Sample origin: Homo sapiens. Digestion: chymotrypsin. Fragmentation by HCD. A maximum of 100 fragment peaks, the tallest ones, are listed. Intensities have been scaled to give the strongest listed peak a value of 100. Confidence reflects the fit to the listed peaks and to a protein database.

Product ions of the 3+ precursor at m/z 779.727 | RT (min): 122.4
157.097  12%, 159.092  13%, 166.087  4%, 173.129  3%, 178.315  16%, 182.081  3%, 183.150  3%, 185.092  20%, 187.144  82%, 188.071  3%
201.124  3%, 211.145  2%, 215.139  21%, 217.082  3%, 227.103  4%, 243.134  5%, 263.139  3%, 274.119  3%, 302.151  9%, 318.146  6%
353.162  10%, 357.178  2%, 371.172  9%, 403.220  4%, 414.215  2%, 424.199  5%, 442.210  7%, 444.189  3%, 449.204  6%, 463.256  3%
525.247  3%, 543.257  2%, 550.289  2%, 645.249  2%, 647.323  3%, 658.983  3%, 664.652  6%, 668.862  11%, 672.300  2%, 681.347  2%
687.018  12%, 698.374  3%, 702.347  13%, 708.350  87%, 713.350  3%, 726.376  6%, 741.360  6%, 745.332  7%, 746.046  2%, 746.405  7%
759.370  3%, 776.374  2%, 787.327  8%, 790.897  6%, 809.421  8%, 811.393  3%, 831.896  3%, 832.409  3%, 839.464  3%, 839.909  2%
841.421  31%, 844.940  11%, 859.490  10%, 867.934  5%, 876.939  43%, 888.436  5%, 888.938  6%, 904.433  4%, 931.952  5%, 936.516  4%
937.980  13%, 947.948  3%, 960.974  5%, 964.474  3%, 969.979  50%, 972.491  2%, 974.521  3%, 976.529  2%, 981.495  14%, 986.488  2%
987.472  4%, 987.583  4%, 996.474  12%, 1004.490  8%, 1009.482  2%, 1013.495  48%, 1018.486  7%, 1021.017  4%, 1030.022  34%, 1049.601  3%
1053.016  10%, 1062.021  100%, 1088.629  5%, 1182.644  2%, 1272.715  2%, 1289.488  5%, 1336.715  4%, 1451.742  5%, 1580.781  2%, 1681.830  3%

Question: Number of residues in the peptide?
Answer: Residues: 20.

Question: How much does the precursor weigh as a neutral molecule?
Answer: Using (m/z − 1.00728) × 3, the mass is 2336.159 Da.

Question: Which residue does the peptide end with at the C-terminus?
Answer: Leucine or isoleucine, L/I.

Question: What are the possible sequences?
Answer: TLPSWATEDTM[Oxidation]TKLRELSEL 0.99

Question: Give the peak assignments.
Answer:
| m/z | ion |
|---|---|
| 746.405 | y6 |
| 859.490 | y7 |
| 987.583 | y8 |
| 1088.629 | y9 |
| 1336.715 | y11 |
| 668.862 | y11 2+ |
| 1451.742 | y12 |
| 726.376 | y12 2+ |
| 1580.781 | y13 |
| 790.897 | y13 2+ |
| 1681.830 | y14 |
| 841.421 | y14 2+ |
| 876.939 | y15 2+ |
| 969.979 | y16 2+ |
| 1013.495 | y17 2+ |
| 1062.021 | y18 2+ |
| 708.350 | y18 3+ |
| 746.046 | y19 3+ |
| 215.139 | b2 |
| 243.134 | y2-H2O |
| 1272.715 | y11-CH4SO |
| 809.421 | y14-CH4SO 2+ |
| 832.409 | y14-H2O 2+ |
| 844.940 | y15-CH4SO 2+ |
| 867.934 | y15-H2O 2+ |
| 937.980 | y16-CH4SO 2+ |
| 960.974 | y16-H2O 2+ |
| 981.495 | y17-CH4SO 2+ |
| 1004.490 | y17-H2O 2+ |
| 1053.016 | y18-H2O 2+ |
| 986.488 | b17-H2O 2+ |
| 1030.022 | b18-H2O 2+ |
| 187.144 | a2 |
| 157.097 | internal PS-CO |
| 173.129 | internal LS-CO |
| 183.150 | internal LP-CO |
| 185.092 | internal PS |
| 201.124 | internal LS |
| 211.145 | internal LP |
| 217.082 | internal DT |
| 274.119 | internal SW |
| 353.162 | internal PSW-H2O |
| 371.172 | internal PSW |
| 442.210 | internal PSWA |
| 543.257 | internal PSWAT |
| 672.300 | internal PSWATE |
| 159.092 | immonium W |